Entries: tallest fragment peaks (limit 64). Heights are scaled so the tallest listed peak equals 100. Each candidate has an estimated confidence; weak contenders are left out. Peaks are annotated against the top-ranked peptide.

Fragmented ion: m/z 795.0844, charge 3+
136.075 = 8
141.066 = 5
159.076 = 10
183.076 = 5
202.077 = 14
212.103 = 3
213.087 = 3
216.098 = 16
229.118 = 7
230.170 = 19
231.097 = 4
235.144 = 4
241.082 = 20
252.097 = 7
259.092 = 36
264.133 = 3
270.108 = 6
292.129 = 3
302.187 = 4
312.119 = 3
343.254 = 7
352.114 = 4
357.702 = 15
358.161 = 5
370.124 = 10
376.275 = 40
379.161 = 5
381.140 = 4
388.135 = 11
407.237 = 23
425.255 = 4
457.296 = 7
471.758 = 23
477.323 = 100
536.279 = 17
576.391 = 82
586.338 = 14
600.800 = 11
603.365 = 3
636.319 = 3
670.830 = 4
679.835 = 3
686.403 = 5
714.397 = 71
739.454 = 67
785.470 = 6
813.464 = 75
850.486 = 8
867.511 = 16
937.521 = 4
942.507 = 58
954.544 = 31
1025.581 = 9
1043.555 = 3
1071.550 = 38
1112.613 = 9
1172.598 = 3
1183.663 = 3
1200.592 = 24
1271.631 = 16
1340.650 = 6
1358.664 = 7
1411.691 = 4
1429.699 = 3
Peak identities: 376.28 is y1+ +K[TMT6plex]; 477.32 is y2+ +T; 576.39 is y3+ +V; 739.45 is y4+ +Y; 867.51 is y5+ +Q; 954.54 is y6+ +S; 1025.58 is y7+ +A; 1112.61 is y8+ +S; 343.25 is b1+ +[TMT6plex]-I; 457.30 is b2+ +N; 586.34 is b3+ +E; 714.40 is b4+ +Q; 813.46 is b5+ +V; 942.51 is b6+ +E; 1071.55 is b7+ +E; 1200.59 is b8+ +E; 1271.63 is b9+ +A; 1358.66 is b10+ +S; 1429.70 is b11+ +A; 850.49 is y5-NH3+; 425.26 is y5-H2O++; 937.52 is y6-NH3+; 1340.65 is b10-H2O+; 1411.69 is b11-H2O+; 686.40 is a4+; 785.47 is a5+; 1043.56 is a7+; 1172.60 is a8+; 141.07 is int(AS-H2O); 159.08 is int(AS); 216.10 is int(SQ); 229.12 is int(VE); 231.10 is int(EE-CO); 241.08 is int(EE-H2O); 259.09 is int(EE); 264.13 is int(QY-CO); 292.13 is int(QY); 358.16 is int(VEE); 370.12 is int(EEE-H2O); 379.16 is int(SQY); 388.14 is int(EEE); 136.08 is imm Y; 230.17 is whole tag
Interpretation: [TMT6plex]-INEQVEEEASASQYVTK[TMT6plex]
Posterior probability: 99%
Also possible: none found
Modifications: a TMT 6/10/11-plex tag on the N-terminus and a TMT 6/10/11-plex tag on K17
Error: -0.3 ppm
Intensity explained: 84%
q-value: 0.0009
Specificity: one end was not made by the enzyme
Order taken from the database: none

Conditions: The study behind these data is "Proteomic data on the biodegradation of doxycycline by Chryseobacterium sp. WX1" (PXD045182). Taxonomy: Chryseobacterium sp. P567. Experimental condition: strain: WX1; material: cells; time: 24 h; medium: doxycycline degradation medium. Digestion: trypsin. Fragmentation was carried out by HCD, with Orbitrap Exploris 480 as the instrument.